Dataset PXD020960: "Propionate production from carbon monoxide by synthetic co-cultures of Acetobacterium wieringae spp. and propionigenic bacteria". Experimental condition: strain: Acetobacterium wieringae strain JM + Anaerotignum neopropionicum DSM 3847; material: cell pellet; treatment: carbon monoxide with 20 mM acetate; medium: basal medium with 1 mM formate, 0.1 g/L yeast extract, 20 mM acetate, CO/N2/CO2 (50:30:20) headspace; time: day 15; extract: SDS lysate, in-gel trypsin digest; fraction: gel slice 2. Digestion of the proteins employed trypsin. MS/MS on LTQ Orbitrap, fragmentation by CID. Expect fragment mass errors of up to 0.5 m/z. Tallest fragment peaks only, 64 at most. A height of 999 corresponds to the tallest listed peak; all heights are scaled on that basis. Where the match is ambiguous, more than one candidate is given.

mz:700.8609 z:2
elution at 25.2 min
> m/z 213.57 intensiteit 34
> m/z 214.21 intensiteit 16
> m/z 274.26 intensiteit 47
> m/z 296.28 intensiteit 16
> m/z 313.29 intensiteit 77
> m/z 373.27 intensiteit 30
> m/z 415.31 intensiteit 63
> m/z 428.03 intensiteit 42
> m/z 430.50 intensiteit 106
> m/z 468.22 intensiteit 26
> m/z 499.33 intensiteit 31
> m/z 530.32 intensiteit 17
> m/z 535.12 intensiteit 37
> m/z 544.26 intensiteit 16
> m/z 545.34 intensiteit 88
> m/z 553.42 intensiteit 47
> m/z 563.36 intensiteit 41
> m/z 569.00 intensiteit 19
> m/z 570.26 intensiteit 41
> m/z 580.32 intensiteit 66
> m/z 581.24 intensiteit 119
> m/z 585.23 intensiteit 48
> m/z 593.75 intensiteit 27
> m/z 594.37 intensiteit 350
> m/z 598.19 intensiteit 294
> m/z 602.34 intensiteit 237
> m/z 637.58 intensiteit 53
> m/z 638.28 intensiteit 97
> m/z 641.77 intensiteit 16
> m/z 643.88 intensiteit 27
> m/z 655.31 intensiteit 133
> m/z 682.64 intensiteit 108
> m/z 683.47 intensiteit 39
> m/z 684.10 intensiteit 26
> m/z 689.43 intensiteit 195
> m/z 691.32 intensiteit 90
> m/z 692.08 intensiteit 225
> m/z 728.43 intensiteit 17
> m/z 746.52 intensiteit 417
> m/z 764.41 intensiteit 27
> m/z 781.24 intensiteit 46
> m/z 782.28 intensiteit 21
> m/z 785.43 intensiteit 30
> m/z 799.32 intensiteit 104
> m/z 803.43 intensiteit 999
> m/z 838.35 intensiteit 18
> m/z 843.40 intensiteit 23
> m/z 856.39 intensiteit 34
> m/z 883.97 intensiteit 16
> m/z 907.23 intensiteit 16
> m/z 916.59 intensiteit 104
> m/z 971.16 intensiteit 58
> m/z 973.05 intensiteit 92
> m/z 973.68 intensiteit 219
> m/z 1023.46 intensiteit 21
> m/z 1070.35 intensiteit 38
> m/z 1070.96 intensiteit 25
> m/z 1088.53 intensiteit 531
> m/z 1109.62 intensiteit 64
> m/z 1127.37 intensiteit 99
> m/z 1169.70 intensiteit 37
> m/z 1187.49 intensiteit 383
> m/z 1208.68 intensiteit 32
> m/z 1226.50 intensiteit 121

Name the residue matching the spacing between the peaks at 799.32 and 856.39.
The gap equals 57.07 and corresponds to glycine (G), which has a residue mass of 57.02.

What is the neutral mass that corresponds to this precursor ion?
1399.707 Da [(m/z − 1.00728) × 2].

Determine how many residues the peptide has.
Number of residues: 15.

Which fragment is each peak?
274.26  y(2)
373.27  y(3)
430.50  y(4)
545.34  y(5)
602.34  y(6)
689.43  y(7)
746.52  y(8)
803.43  y(9)
916.59  y(10)
973.68  y(11)
1088.53  y(12)
1187.49  y(13)
594.37  y(13)^2+
643.88  y(14)^2+
214.21  b(2)
313.29  b(3)
428.03  b(4)
598.19  b(6)
655.31  b(7)
799.32  b(9)
856.39  b(10)
1127.37  b(13)
1226.50  b(14)
728.43  y(8)-18
785.43  y(9)-18
1169.70  y(13)-18
468.22  b(5)-17
580.32  b(6)-18
581.24  b(6)-17
638.28  b(7)-17
838.35  b(10)-18
1109.62  b(13)-18
1208.68  b(14)-18
570.26  a(6)
692.08  precursor-18^2+

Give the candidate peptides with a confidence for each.
NVVDGLGGSGDGVVR
How sure: 99%

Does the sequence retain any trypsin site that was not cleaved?
None were missed.

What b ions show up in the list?
b2, b3, b4, b6, b7, b9, b10, b13 and b14.